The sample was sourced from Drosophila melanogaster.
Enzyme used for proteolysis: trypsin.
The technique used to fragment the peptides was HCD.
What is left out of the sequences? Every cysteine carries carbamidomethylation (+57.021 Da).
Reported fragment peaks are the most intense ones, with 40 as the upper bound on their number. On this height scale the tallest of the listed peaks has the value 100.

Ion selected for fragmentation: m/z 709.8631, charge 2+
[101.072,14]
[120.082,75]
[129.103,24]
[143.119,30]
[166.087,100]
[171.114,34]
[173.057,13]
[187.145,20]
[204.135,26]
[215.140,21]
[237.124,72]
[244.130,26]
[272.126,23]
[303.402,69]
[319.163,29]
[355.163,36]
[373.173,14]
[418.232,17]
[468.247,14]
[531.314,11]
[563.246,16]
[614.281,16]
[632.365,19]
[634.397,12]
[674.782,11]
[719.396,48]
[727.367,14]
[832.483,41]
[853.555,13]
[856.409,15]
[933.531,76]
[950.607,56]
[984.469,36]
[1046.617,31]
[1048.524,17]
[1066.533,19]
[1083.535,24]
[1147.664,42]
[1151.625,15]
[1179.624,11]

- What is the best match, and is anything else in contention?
  GLAEQDIEQVVAF
Assignment confidence: confident

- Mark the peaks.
  y1 (166.087), y2 (237.124), b2 (171.114), b6 (614.281), b7 (727.367), b8 (856.409), b9 (984.469), b10 (1083.535), a2 (143.119), imm Q (101.072), imm F (120.082)

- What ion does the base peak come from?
  The peak at m/z 166.087 comes from y1, that is, the last residue (F), charge 1+.

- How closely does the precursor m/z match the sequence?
  Compared with the calculated m/z (709.8617), the error amounts to +1.9 ppm.